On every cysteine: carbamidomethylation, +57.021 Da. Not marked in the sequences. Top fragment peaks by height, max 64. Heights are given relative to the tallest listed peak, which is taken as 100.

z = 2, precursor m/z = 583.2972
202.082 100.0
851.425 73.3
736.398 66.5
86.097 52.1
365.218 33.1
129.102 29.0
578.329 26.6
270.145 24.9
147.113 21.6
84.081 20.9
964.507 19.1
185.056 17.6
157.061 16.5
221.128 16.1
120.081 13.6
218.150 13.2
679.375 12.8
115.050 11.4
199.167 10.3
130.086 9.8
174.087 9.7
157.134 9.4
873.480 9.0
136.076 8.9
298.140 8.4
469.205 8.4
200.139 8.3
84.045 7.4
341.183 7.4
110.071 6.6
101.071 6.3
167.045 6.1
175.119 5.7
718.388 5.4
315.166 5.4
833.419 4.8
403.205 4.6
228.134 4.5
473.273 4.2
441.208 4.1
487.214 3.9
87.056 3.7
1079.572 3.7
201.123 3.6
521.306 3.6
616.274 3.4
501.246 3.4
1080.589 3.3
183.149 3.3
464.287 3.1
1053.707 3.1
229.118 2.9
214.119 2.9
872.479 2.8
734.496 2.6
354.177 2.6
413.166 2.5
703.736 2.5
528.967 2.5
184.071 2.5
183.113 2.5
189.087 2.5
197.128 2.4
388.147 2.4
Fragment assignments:
147.113 → y1
218.150 → y2
365.218 → y3
464.287 → y4
521.306 → y5
578.329 → y6
679.375 → y7
736.398 → y8
851.425 → y9
964.507 → y10
202.082 → b2
315.166 → b3
487.214 → b5
129.102 → y1-H2O
130.086 → y1-NH3
200.139 → y2-H2O
201.123 → y2-NH3
718.388 → y8-H2O
833.419 → y9-H2O
184.071 → b2-H2O
185.056 → b2-NH3
298.140 → b3-NH3
413.166 → b4-NH3
469.205 → b5-H2O
174.087 → a2
115.050 → internal GG
214.119 → internal GGV
228.134 → internal NL
229.118 → internal LN(deam)
84.081 → Imm-K-NH3
86.097 → Imm-L/I
87.056 → Imm-N
120.081 → Imm-F
Proposed peptide: SNLN(deam)GTGGVFAK
Estimated confidence: confident, 99%
Alternatives: -
Modifications: deamidation on N4; Molecular formula: C50H80N14O18; Monoisotopic mass: 1164.5775 Da; Mass error: +2.0 ppm; Bonds covered: 10 of 11; Precursor neutral mass: 1164.580 Da; Order not fixed by the main ion series: S1-N2

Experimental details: The sample under study is from Schistosoma mansoni. Experimental condition: material: esophageal fragment; time: adult, 45 days after mouse infection. The protein sample was treated with trypsin for digestion.